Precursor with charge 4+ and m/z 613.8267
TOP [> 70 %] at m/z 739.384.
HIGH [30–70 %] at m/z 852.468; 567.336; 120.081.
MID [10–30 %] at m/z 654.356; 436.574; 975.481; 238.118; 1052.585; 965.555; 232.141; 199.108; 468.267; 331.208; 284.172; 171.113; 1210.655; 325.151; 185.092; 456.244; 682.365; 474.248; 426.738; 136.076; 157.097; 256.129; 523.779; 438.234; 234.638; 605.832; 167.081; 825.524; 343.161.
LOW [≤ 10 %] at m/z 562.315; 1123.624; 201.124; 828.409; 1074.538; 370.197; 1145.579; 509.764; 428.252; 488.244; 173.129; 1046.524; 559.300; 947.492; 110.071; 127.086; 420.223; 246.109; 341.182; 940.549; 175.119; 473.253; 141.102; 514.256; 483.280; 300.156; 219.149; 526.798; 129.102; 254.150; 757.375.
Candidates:
1. TPTVDKDAFVAPSASLIGDVHVGR	near certain, 99%
Modified residues: none | Formula: C108H174N30O35 | Calculated monoisotopic mass: 2451.2758 Da | Precursor error: +0.8 ppm | Share of listed intensity explained: 82% | Organism: Solanum lycopersicum | Precursor neutral mass: 2451.278 Da
Assignments:
- imm. H, 110.07
- imm. F, 120.08
- int VG-CO, 129.10
- int VG, 157.10
- int PS-H2O, 167.08
- a2, 171.11
- int TV-CO, 173.13
- y1, 175.12
- int PS, 185.09
- b2, 199.11
- int TV, 201.12
- y2, 232.14
- y4^2, 234.64
- int APS-H2O, 238.12
- int SAS, 246.11
- int APS, 256.13
- y5^2, 284.17
- b3, 300.16
- y3, 331.21
- int PSAS, 343.16
- y7^2, 370.20
- y8^2, 426.74
- y13^3, 436.57
- int PSASL, 456.24
- y4, 468.27
- y9^2, 483.28
- b9^2, 488.24
- b5, 514.26
- y10^2, 526.80
- y11^2, 562.32
- y5, 567.34
- y12^2, 605.83
- y13^2, 654.36
- y6, 682.37
- y7, 739.38
- b7, 757.38
- b8, 828.41
- y8, 852.47
- y9, 965.56
- b9, 975.48
- y10, 1052.59
- b10, 1074.54
- y11, 1123.62
- b11, 1145.58
- y12, 1210.66

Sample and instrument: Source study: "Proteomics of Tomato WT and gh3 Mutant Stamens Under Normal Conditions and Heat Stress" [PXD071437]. The sample originates from Solanum lycopersicum. Conditions of this sample: strain: Micro-Tom; material: stamens from 10 mm floral buds. The digest was prepared with trypsin. Analysis was carried out on Q Exactive.